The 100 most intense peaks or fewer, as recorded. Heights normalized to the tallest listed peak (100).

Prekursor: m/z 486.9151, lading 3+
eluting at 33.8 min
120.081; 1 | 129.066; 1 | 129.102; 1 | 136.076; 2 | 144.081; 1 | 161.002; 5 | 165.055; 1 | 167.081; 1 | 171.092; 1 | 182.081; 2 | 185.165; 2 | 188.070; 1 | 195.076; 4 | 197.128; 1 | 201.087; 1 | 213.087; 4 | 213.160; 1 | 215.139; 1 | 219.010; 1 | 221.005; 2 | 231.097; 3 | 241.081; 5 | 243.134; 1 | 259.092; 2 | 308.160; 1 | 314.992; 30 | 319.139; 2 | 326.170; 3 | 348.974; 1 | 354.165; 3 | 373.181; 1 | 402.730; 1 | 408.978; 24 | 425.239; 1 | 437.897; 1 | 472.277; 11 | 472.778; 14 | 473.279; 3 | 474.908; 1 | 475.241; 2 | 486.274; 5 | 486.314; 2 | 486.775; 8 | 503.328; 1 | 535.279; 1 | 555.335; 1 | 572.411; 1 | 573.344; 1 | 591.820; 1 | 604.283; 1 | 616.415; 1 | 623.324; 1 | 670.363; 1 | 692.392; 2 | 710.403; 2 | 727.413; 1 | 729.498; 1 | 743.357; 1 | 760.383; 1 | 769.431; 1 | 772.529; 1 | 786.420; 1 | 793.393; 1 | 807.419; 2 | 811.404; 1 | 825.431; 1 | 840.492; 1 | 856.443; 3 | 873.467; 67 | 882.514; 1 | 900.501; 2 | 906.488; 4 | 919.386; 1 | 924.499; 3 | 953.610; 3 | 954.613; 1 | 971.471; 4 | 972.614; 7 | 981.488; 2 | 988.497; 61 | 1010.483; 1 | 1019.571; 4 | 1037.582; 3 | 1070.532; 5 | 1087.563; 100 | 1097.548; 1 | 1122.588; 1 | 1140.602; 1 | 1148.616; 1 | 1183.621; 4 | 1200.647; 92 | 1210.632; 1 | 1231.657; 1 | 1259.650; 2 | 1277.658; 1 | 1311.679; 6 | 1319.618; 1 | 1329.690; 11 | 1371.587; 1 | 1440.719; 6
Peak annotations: 136.08 = imm Y | 182.08 = y1 | 185.17 = int. IV-CO | 213.16 = int. IV | 215.14 = int. EI-CO | 231.10 = a2 | 241.08 = b2-H2O | 243.13 = int. EI | 259.09 = b2 | 319.14 = y2 | 354.17 = b3-H2O | 475.24 = y3 | 535.28 = y8-H2O 2+ | 555.34 = int. LRER | 591.82 = y9-H2O 2+ | 604.28 = y4 | 743.36 = y5-NH3 | 760.38 = y5 | 856.44 = y6-NH3 | 873.47 = y6 | 971.47 = y7-NH3 | 988.50 = y7 | 1070.53 = y8-NH3 | 1087.56 = y8 | 1122.59 = b9-H2O | 1140.60 = b9 | 1183.62 = y9-NH3 | 1200.65 = y9 | 1259.65 = b10-H2O | 1277.66 = b10 | 1311.68 = y10-H2O | 1329.69 = y10
Possible peptides:
#1 EEIVDLRERHY 99%
PTMs: none
Formula: C63H99N19O21
Calculated monoisotopic mass: 1457.7263 Da
Mass error: -1.9 ppm

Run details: The sample derives from Homo sapiens. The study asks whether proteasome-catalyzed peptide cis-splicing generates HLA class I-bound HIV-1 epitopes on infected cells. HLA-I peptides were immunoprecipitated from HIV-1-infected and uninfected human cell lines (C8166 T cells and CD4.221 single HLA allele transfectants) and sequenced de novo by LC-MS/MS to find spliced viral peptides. Sample conditions: strain: C8166; material: T cell line cells; treatment: uninfected; extract: HLA class I-bound peptides (W6/32 immunoprecipitation). No protease was added before measurement. Instrument: Orbitrap Fusion Lumos.